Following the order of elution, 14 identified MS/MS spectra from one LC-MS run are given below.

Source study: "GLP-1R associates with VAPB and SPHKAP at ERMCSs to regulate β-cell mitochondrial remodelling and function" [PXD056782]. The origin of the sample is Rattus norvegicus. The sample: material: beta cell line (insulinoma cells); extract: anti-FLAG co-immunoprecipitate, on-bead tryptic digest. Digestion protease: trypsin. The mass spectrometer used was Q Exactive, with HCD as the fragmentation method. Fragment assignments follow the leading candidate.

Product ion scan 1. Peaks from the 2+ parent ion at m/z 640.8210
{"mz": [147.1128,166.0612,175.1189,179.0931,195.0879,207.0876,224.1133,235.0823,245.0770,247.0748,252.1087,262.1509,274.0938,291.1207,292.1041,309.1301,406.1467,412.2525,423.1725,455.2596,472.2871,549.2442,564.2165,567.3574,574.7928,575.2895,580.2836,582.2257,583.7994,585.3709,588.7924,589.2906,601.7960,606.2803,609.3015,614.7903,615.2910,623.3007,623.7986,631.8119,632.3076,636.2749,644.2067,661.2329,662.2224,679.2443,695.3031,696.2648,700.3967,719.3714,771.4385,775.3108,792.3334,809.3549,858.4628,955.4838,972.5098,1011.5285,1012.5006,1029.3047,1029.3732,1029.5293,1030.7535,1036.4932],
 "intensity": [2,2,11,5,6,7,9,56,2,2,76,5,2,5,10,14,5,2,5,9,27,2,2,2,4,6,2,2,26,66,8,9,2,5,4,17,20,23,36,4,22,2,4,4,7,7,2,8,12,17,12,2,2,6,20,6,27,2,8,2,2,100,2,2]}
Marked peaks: 1029.5293 is y10, 252.1087 is b2, 585.3709 is y5, 235.0823 is b2-NH3, 972.5098 is y9, 472.2871 is y4, 583.7994 is y11^2, 632.3076 is prec-NH3^2, 858.4628 is y8, 309.1301 is b3, 771.4385 is y7, 700.3967 is y6, 175.1189 is y1, 292.1041 is b3-NH3, 455.2596 is y4-NH3, 224.1133 is a2, 696.2648 is b7, 1012.5006 is y10-NH3, 679.2443 is b7-NH3, 955.4838 is y9-NH3, 575.2895 is y11-NH3^2, 809.3549 is b8, 195.0879 is internal HG, 262.1509 is y2, 291.1207 is b6^2, 423.1725 is b4, 406.1467 is b4-NH3, 574.7928 is y11-H2O^2, 631.8119 is prec-H2O^2, 792.3334 is b8-NH3, 1011.5285 is y10-H2O, 567.3574 is y5-H2O, 564.2165 is b6-NH3
Possible sequences:
#1 NHGNSADLPLSR 99%
Mods: none
Molecular formula: C52H85N19O19
Explained intensity: 75%
Measured neutral mass: 1279.627 Da

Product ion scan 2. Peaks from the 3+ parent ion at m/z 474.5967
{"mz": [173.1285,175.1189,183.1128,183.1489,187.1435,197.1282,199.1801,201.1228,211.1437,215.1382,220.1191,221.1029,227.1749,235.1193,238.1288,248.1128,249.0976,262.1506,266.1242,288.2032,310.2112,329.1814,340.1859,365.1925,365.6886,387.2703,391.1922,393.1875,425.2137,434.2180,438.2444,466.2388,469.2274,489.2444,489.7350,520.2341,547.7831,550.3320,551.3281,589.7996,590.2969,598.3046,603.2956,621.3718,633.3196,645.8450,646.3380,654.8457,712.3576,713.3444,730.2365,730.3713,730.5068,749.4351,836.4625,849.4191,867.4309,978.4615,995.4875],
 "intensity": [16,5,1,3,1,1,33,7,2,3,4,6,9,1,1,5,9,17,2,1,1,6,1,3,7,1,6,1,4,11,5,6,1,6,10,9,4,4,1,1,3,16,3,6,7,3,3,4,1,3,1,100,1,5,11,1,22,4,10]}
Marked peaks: 730.3713 is y6, 199.1801 is a2, 867.4309 is y7, 262.1506 is y2, 173.1285 is internal TV-CO, 598.3046 is y10^2, 434.2180 is y7^2, 489.7350 is y8-NH3^2, 995.4875 is y8, 227.1749 is b2, 520.2341 is y4, 201.1228 is internal TV, 365.6886 is y6^2, 633.3196 is y5, 489.2444 is y8-H2O^2, 329.1814 is internal TVQ, 391.1922 is y3, 466.2388 is internal TVQH, 175.1189 is y1, 654.8457 is y11^2, 425.2137 is y7-H2O^2, 547.7831 is y9^2, 978.4615 is y8-NH3, 645.8450 is y11-H2O^2, 365.1925 is internal VQH, 713.3444 is y6-NH3, 183.1489 is internal PL-CO, 646.3380 is y11-NH3^2, 215.1382 is internal LT, 211.1437 is internal PL, 266.1242 is internal QH, 849.4191 is y7-H2O, 469.2274 is internal PLEE, 187.1435 is internal LT-CO, 712.3576 is y6-H2O, 340.1859 is internal PLE, 183.1128 is internal TV-H2O, 197.1282 is internal LT-H2O, 238.1288 is internal QH-CO, 310.2112 is b3-H2O, 235.1193 is internal HP
Possible sequences:
#1 LLTVQHPLEESR 99%
Mods: none
Molecular formula: C62H104N18O20
Explained intensity: 83%
Measured neutral mass: 1420.768 Da

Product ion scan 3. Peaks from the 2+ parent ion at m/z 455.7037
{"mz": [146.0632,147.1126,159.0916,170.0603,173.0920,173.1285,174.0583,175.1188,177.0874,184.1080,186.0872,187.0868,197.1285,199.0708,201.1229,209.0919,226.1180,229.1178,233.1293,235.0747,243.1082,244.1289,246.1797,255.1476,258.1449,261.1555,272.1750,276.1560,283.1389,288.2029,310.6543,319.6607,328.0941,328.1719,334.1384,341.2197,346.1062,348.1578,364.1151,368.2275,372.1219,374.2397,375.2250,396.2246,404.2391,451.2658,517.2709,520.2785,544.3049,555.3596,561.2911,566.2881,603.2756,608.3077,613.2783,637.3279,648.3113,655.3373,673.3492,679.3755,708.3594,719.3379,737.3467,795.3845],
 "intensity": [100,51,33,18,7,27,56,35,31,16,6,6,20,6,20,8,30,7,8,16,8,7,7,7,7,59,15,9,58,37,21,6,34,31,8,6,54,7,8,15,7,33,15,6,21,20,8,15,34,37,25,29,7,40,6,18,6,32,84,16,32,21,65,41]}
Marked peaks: 146.0632 is a1, 673.3492 is y6-CH4SO, 737.3467 is y6, 261.1555 is y2, 174.0583 is b1, 346.1062 is internal ESM(ox)-H2O, 147.1126 is y1, 608.3077 is y5, 544.3049 is y5-CH4SO, 374.2397 is y3, 719.3379 is y6-H2O, 364.1151 is internal ESM(ox), 348.1578 is internal SM(ox)L, 372.1219 is b3-H2O, 244.1289 is y2-NH3
Possible sequences:
#1 (ac)-MESM(ox)LNK 99%
Mods: acetylation on the N-terminus and oxidation on M4
Molecular formula: C36H63N9O14S2
Explained intensity: 41%
Measured neutral mass: 909.393 Da

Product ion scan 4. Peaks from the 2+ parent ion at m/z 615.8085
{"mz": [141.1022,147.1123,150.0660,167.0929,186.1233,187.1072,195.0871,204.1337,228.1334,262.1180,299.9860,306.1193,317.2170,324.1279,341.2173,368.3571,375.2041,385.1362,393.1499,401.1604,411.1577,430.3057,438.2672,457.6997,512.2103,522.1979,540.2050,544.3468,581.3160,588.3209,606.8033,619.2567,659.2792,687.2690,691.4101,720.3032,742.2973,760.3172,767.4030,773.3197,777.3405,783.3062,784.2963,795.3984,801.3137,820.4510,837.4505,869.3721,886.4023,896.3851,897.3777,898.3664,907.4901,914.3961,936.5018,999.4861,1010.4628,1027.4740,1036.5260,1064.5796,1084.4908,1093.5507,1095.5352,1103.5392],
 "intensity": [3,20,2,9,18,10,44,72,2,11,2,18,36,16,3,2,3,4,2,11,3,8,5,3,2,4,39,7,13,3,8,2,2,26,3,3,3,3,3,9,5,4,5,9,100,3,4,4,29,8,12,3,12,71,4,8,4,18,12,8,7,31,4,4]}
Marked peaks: 801.3137 is b7, 204.1337 is y2, 914.3961 is b8, 195.0871 is b2, 540.2050 is b5, 317.2170 is y3, 1093.5507 is y10, 886.4023 is a8, 687.2690 is b6, 147.1123 is y1, 306.1193 is b3-H2O, 1027.4740 is b9, 186.1233 is y2-H2O, 324.1279 is b3, 1036.5260 is y9, 907.4901 is y8, 897.3777 is b8-NH3, 262.1180 is internal FN, 401.1604 is b7^2, 187.1072 is y2-NH3, 773.3197 is a7, 167.0929 is a2, 896.3851 is b8-H2O, 606.8033 is prec-H2O^2, 430.3057 is y4, 999.4861 is a9, 1084.4908 is b10, 544.3468 is y5, 784.2963 is b7-NH3, 783.3062 is b7-H2O, 1010.4628 is b9-NH3, 522.1979 is b5-H2O, 691.4101 is y6, 820.4510 is y7, 341.2173 is internal NLL, 375.2041 is internal FNL, 411.1577 is b4, 457.6997 is b8^2, 659.2792 is a6, 512.2103 is a5, 228.1334 is internal NL, 393.1499 is b4-H2O
Possible sequences:
#1 HGESEFNLLGK 99%
Mods: none
Molecular formula: C54H83N15O18
Explained intensity: 88%
Measured neutral mass: 1229.602 Da

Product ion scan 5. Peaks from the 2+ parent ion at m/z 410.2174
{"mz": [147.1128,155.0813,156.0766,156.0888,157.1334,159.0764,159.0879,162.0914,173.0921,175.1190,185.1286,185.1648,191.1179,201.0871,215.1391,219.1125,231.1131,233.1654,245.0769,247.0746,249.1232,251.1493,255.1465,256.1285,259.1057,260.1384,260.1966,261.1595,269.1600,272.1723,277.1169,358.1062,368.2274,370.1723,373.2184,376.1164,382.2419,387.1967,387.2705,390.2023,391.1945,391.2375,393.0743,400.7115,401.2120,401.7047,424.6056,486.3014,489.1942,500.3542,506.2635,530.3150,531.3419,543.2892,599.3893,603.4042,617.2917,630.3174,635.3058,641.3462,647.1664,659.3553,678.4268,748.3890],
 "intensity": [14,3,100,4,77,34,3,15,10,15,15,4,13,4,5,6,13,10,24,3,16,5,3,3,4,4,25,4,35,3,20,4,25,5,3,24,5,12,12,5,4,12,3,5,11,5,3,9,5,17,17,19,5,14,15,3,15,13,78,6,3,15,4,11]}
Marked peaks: 635.3058 is y5, 157.1334 is a2, 260.1966 is y2, 376.1164 is internal EDM, 506.2635 is y4, 185.1286 is b2, 617.2917 is y5-H2O, 147.1128 is y1, 391.2375 is y3, 748.3890 is y6, 401.2120 is prec-H2O^2, 401.7047 is prec-NH3^2, 358.1062 is internal EDM-H2O
Possible sequences:
#1 ALEDMLK 99%
Mods: none
Molecular formula: C35H62N8O12S
Explained intensity: 35%
Measured neutral mass: 818.420 Da

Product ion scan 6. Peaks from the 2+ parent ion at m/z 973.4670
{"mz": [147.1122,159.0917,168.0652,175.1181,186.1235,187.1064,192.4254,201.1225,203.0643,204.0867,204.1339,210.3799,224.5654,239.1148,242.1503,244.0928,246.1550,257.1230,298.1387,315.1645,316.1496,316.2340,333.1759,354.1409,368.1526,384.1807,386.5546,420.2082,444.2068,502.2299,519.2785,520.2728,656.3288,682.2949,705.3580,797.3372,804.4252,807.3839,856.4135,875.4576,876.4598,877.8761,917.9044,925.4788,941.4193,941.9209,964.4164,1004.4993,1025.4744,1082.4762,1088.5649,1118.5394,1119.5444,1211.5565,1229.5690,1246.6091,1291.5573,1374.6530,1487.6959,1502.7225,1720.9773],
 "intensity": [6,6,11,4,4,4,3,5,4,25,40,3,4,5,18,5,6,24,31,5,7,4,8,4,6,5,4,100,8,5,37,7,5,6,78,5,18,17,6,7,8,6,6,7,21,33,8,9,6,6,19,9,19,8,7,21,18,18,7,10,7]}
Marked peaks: 420.2082 is y4, 705.3580 is y6, 204.1339 is y2, 519.2785 is y5, 298.1387 is b3-H2O, 257.1230 is internal QQ, 1246.6091 is y11, 804.4252 is y7, 1374.6530 is y12, 242.1503 is internal IQ, 807.3839 is y14-NH3^2, 1502.7225 is y13, 1118.5394 is y10, 1004.4993 is y9, 333.1759 is y3, 444.2068 is b4, 876.4598 is y8 isotope, 1229.5690 is y11-NH3, 875.4576 is y8, 316.1496 is b3, 159.0917 is immonium W, 147.1122 is y1, 502.2299 is internal WVSE, 315.1645 is y3-H2O, 244.0928 is internal NE, 201.1225 is internal SI, 186.1235 is y2-H2O, 203.0643 is b2, 187.1064 is y2-NH3
Possible sequences:
#1 DSIQQQQNEAVWVSEGK 99%
Mods: none
Molecular formula: C82H128N24O31
Explained intensity: 65%
Measured neutral mass: 1944.919 Da

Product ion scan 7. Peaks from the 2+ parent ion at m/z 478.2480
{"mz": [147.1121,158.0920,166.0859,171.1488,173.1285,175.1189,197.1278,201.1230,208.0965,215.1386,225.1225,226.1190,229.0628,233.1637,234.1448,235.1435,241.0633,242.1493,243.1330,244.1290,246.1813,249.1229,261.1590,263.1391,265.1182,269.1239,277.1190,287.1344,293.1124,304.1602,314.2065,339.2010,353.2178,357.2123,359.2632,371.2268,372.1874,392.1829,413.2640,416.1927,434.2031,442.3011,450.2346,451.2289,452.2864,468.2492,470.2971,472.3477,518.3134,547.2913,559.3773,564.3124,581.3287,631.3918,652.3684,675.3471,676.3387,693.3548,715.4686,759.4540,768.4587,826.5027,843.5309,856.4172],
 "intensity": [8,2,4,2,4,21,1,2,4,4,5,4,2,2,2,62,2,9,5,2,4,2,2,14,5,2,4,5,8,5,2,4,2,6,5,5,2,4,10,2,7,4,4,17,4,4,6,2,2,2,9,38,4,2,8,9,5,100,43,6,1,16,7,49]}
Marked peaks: 693.3548 is y5, 235.1435 is a2, 856.4172 is y6, 564.3124 is y4, 175.1189 is y1, 451.2289 is y3, 263.1391 is b2, 675.3471 is y5-H2O, 293.1124 is internal YE, 434.2031 is y3-NH3, 287.1344 is y2-NH3, 265.1182 is internal YE-CO, 304.1602 is y2, 225.1225 is internal EL-H2O, 243.1330 is internal EL, 277.1190 is internal FE, 215.1386 is internal EL-CO, 392.1829 is b3, 233.1637 is internal LF-CO, 261.1590 is internal LF, 249.1229 is internal FE-CO, 158.0920 is y1-NH3, 547.2913 is y4-NH3
Possible sequences:
#1 VYELFER 99%
Mods: none
Molecular formula: C45H66N10O13
Explained intensity: 63%
Measured neutral mass: 954.481 Da

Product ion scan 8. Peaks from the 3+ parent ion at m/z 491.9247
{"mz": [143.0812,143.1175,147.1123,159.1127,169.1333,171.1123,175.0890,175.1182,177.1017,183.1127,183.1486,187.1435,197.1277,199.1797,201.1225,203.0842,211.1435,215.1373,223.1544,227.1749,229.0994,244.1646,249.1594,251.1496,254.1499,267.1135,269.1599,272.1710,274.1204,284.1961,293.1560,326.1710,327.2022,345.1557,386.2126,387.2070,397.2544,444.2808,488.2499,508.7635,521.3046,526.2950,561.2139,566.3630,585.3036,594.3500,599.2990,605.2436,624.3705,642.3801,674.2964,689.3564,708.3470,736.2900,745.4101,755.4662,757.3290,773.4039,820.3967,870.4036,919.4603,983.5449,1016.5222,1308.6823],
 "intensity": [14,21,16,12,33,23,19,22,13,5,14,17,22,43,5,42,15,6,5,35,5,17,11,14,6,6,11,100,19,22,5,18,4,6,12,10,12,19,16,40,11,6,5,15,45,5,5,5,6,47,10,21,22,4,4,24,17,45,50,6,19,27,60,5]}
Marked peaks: 1016.5222 is y8, 820.3967 is y6, 508.7635 is y8^2, 689.3564 is y5, 919.4603 is y7, 274.1204 is b3, 757.3290 is internal PVMYEH, 147.1123 is y1, 143.0812 is b2, 397.2544 is y3, 387.2070 is internal AMAI, 345.1557 is b4, 526.2950 is y4
Possible sequences:
#1 AAMAIPVMYEHLK 99%
Mods: none
Molecular formula: C67H108N16O17S2
Explained intensity: 24%
Measured neutral mass: 1472.752 Da

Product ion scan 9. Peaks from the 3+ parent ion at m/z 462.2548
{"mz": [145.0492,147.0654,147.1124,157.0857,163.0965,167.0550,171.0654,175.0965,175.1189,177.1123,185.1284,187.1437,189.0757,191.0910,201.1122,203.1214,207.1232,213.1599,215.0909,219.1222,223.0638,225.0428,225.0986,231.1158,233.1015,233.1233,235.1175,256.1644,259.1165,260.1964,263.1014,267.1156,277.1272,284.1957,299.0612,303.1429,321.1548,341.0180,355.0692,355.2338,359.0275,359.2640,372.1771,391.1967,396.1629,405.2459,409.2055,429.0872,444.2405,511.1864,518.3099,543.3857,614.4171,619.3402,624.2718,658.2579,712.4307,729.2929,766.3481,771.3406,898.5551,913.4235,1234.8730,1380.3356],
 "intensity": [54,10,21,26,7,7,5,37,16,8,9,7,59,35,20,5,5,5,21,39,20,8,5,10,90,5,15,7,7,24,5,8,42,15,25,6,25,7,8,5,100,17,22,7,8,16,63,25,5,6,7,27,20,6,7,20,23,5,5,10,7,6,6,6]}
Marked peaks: 543.3857 is y5, 260.1964 is y2, 147.1124 is y1, 658.2579 is b6, 614.4171 is y6, 359.2640 is y3, 771.3406 is b7, 518.3099 is y10^2, 619.3402 is y12^2, 913.4235 is b9, 263.1014 is b2
Possible sequences:
#1 FDSHGNLAALVLK 90%
Mods: none
Molecular formula: C63H101N17O18
Explained intensity: 14%
Measured neutral mass: 1383.743 Da

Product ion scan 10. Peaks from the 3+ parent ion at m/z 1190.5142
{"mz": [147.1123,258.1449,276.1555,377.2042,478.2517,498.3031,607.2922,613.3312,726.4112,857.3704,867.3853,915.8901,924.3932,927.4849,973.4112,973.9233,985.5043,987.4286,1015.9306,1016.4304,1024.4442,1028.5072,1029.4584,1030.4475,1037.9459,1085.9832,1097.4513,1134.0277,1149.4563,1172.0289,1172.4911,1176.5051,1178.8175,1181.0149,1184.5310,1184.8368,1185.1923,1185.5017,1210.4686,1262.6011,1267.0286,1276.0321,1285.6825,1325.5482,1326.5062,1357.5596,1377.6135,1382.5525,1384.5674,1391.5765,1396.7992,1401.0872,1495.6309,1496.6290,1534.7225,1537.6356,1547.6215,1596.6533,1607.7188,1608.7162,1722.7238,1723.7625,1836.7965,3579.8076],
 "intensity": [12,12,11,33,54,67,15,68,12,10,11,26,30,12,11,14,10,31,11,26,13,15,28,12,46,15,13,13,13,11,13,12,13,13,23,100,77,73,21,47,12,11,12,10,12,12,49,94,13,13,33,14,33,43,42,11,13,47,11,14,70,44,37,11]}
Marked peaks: 1184.8368 is prec-NH3^3, 1382.5525 is y12, 1722.7238 is b15, 613.3312 is b5, 498.3031 is b4, 478.2517 is y4, 1377.6135 is b12, 1596.6533 is y14, 1262.6011 is b11, 1037.9459 is b19^2, 1496.6290 is y13 isotope, 1836.7965 is b17, 377.2042 is y3, 1495.6309 is y13, 987.4286 is b18^2, 924.3932 is y17^2, 915.8901 is y17-NH3^2, 607.2922 is y5, 1085.9832 is b20-NH3^2, 1608.7162 is b14 isotope, 1391.5765 is b26-H2O^2, 726.4112 is b6, 927.4849 is b8, 147.1123 is y1, 258.1449 is y2-H2O, 1267.0286 is b24-NH3^2, 1607.7188 is b14, 276.1555 is y2, 1537.6356 is b28-H2O^2, 867.3853 is y15^2
Possible sequences:
#1 RLLDDISNGYDDTEDGGHTLGDCSYSYETTEK 99%
Mods: none
Molecular formula: C148H221N39O62S
Explained intensity: 61%
Measured neutral mass: 3568.521 Da

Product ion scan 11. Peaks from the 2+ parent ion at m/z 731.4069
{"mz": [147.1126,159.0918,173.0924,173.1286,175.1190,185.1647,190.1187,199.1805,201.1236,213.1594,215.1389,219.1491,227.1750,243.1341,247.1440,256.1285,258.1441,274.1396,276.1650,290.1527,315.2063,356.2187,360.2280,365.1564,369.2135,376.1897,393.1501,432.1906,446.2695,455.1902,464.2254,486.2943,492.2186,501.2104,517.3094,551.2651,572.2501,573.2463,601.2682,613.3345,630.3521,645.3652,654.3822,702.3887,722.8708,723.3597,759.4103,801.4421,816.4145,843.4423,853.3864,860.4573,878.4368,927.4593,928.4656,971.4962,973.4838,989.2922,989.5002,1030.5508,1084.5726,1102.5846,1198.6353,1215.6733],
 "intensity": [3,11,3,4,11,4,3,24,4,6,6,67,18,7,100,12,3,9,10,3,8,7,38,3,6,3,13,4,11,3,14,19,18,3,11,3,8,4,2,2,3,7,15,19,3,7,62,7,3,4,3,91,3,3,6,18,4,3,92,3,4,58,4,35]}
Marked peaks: 247.1440 is b2, 989.5002 is y10, 860.4573 is y9, 219.1491 is a2, 759.4103 is y8, 1102.5846 is y11, 360.2280 is b3, 1215.6733 is y12, 199.1805 is internal LL-CO, 702.3887 is y7, 227.1750 is internal LL, 971.4962 is y10-H2O, 517.3094 is y5, 175.1190 is y1, 446.2695 is y4, 276.1650 is y2, 356.2187 is internal LLE, 243.1341 is internal LE, 645.3652 is y6, 215.1389 is internal IT, 213.1594 is internal VL, 1084.5726 is y11-H2O, 185.1647 is internal VL-CO, 1198.6353 is y12-NH3
Possible sequences:
#1 FVLLETGGQAGITR 99%
Mods: none
Molecular formula: C65H108N18O20
Explained intensity: 75%
Measured neutral mass: 1460.799 Da

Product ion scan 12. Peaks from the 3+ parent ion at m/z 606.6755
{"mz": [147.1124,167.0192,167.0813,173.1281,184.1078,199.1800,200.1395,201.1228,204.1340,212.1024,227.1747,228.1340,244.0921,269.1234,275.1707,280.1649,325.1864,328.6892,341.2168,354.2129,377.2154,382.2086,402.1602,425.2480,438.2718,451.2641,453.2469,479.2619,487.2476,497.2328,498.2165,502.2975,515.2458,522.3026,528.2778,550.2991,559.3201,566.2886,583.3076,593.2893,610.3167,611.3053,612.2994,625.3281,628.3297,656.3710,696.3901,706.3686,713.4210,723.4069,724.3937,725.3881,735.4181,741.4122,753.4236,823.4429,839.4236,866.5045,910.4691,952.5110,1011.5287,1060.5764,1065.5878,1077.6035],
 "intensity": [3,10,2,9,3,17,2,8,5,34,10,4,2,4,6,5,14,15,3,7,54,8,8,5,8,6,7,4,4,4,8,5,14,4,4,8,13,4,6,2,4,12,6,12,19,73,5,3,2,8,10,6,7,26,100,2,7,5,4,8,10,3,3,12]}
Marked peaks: 753.4236 is y9, 656.3710 is y8, 377.2154 is y9^2, 212.1024 is internal PN, 741.4122 is b7, 628.3297 is b6, 199.1800 is a2, 328.6892 is y8^2, 325.1864 is internal NIP, 559.3201 is y7, 1077.6035 is y12, 611.3053 is b6-NH3, 227.1747 is b2, 173.1281 is internal LS-CO, 723.4069 is b7-H2O, 952.5110 is b9, 201.1228 is internal LS, 382.2086 is internal PGGGL, 402.1602 is internal SAEN, 438.2718 is internal IPNL, 453.2469 is internal PGGGLA, 275.1707 is y3, 866.5045 is y10, 280.1649 is y7^2, 425.2480 is y10-NH3^2, 204.1340 is y2, 502.2975 is y6, 610.3167 is b6-H2O, 479.2619 is internal PPGGGL, 269.1234 is internal PGGG, 228.1340 is internal NI, 147.1124 is y1, 1065.5878 is b10, 1060.5764 is y12-NH3, 184.1078 is internal PN-CO, 200.1395 is internal NI-CO, 713.4210 is a7, 244.0921 is internal EN
Possible sequences:
#1 ILSAENIPNLPPGGGLAGK 99%
Mods: none
Molecular formula: C81H136N22O25
Explained intensity: 77%
Measured neutral mass: 1817.005 Da

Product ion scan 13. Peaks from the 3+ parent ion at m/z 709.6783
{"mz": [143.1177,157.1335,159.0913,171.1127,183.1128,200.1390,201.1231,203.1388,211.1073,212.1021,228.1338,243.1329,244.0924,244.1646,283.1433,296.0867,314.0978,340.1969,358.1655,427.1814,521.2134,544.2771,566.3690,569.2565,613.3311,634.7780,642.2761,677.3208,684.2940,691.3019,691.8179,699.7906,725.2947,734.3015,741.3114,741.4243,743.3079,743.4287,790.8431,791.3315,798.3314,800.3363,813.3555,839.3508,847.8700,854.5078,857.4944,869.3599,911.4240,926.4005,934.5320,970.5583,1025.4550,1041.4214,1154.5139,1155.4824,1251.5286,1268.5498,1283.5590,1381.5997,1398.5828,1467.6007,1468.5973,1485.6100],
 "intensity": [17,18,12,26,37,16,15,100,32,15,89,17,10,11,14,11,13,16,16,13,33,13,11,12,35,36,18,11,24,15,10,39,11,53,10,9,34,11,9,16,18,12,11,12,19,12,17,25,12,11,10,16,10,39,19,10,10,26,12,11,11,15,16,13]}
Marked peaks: 203.1388 is y2, 228.1338 is b2, 634.7780 is b13^2, 211.1073 is b2-NH3, 1268.5498 is b13, 684.2940 is internal PNKDND, 847.8700 is b17-H2O^2, 340.1969 is internal PNK, 200.1390 is a2, 911.4240 is b8, 813.3555 is b16^2, 1251.5286 is b13-NH3, 1025.4550 is b10, 244.0924 is internal AGD
Possible sequences:
#1 LNPNKDNDGGAGDLEDSLVAL 90%
Mods: none
Molecular formula: C88H143N25O36
Explained intensity: 32%
Measured neutral mass: 2126.013 Da

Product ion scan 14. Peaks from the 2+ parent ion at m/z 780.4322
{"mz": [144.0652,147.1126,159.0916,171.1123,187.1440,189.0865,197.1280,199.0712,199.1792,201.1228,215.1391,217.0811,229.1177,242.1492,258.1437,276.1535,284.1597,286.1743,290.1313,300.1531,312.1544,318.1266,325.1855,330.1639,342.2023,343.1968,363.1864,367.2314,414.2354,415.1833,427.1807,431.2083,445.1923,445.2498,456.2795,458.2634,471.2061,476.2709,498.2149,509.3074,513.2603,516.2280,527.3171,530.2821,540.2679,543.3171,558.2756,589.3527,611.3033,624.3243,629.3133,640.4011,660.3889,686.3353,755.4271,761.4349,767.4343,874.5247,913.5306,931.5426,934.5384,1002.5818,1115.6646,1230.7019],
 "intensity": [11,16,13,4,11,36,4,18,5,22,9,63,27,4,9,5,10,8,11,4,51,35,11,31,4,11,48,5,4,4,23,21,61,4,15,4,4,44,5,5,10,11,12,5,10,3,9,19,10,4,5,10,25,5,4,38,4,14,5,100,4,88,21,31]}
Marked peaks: 931.5426 is y9, 1002.5818 is y10, 217.0811 is b2, 445.1923 is b4, 312.1544 is b3-H2O, 363.1864 is y3, 476.2709 is y4, 761.4349 is y7, 189.0865 is a2, 330.1639 is b3, 1230.7019 is y12, 229.1177 is internal LD, 660.3889 is y6, 427.1807 is b4-H2O, 201.1228 is internal LS, 1115.6646 is y11, 589.3527 is y5, 199.0712 is b2-H2O, 147.1126 is y1, 874.5247 is y8, 187.1440 is internal TL-CO, 343.1968 is internal AGLT, 611.3033 is b6-H2O, 540.2679 is b5-H2O, 558.2756 is b5, 258.1437 is y2-H2O, 215.1391 is internal TL, 286.1743 is internal LTA, 276.1535 is y2, 629.3133 is b6, 530.2821 is a5, 686.3353 is b7, 913.5306 is y9-H2O, 342.2023 is internal LDL, 300.1531 is internal DLA, 458.2634 is y4-H2O, 171.1123 is internal GL, 197.1280 is internal TL-H2O, 242.1492 is internal LAG
Possible sequences:
#1 DTLDLAGLTALLSEK 99%
Mods: none
Molecular formula: C68H118N16O25
Explained intensity: 80%
Measured neutral mass: 1558.850 Da